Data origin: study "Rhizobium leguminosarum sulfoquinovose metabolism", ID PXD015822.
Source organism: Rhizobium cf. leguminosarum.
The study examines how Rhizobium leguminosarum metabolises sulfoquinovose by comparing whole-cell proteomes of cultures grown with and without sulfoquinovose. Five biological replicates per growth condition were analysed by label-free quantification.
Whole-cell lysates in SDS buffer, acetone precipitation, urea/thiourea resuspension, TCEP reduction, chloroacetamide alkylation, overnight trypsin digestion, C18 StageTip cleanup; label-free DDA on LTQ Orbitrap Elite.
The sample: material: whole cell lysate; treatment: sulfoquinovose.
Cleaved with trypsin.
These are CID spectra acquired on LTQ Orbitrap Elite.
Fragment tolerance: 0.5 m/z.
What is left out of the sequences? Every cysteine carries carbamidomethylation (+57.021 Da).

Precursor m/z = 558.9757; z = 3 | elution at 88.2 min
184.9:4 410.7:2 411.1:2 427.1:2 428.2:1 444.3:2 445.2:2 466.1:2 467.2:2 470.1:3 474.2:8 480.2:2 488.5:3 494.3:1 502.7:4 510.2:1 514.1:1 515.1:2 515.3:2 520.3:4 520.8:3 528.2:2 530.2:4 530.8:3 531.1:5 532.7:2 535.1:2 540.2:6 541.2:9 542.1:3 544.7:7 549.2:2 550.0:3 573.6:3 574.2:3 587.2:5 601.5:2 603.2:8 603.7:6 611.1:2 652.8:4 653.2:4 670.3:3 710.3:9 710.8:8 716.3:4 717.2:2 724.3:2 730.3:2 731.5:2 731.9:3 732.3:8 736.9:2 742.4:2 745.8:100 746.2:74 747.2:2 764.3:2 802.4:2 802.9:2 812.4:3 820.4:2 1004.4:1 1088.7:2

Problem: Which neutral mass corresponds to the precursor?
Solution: First m/z − 1.00728, then × 3: 1673.905 Da.

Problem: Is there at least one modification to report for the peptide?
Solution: Modifications to report: none.

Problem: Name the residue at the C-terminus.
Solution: Lysine (K).

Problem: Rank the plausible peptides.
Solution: AIADVVDKFEIPMVK
Probability correct: 0.99

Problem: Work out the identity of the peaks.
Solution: 184.9 = b2; 470.1 = b5; 474.2 = y4; 480.2 = b9 2+; 541.2 = a6; 587.2 = y5; 601.5 = b11 2+; 603.2 = y10 2+; 652.8 = y11 2+; 710.3 = y12 2+; 716.3 = y6; 717.2 = y6 iso1; 745.8 = y13 2+; 802.4 = y14 2+; 812.4 = b8

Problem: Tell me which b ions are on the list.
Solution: b2, b5, b8, b9 and b11.